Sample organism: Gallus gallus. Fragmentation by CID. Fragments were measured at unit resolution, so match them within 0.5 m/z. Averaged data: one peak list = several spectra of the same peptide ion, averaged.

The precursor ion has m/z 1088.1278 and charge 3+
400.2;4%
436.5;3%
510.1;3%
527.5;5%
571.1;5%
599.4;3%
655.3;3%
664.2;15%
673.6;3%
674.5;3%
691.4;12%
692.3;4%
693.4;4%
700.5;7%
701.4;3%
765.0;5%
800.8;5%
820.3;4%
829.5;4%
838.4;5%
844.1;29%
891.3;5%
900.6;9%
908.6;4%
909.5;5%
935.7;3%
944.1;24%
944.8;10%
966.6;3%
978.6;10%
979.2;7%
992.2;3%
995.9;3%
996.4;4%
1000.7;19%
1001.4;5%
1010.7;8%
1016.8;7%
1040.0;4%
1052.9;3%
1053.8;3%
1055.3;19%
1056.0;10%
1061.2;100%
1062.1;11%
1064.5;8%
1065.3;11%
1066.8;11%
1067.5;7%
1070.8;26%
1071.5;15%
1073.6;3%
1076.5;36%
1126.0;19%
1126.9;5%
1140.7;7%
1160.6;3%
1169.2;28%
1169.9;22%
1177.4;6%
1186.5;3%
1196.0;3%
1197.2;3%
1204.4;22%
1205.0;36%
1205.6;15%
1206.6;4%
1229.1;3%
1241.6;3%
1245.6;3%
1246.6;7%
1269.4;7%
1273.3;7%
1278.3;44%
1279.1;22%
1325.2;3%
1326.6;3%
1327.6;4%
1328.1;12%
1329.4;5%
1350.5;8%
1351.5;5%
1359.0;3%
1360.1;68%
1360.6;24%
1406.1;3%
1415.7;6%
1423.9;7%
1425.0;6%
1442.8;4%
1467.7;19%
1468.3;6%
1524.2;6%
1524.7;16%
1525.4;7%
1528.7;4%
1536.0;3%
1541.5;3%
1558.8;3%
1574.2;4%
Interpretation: QSNSQYM(ox)ASSYLSLSASDWSSHETYTC(cam)R
Conf.: very strong
Mods: oxidation on M7 and carbamidomethylation on C27
Calculated mass: 3261.3615 Da
Explained intensity: 25%
From protein: Ig lambda chain C region (P20763)
Peak assignments:
y22++ 1278.3
y21++ 1205.0
y14++ 844.1
y20++ 1169.2
y16++ 944.1
y17++ 1000.7
y10++ 664.2
b6-NH3+ 691.4
y25+++ 978.6
y15++ 900.6
y26++ 1524.2
y6+ 829.5
b6-NH3+ iso1 692.3
y12+ 1528.7
b9-NH3+ 996.4
y4+ 599.4
y10+ 1326.6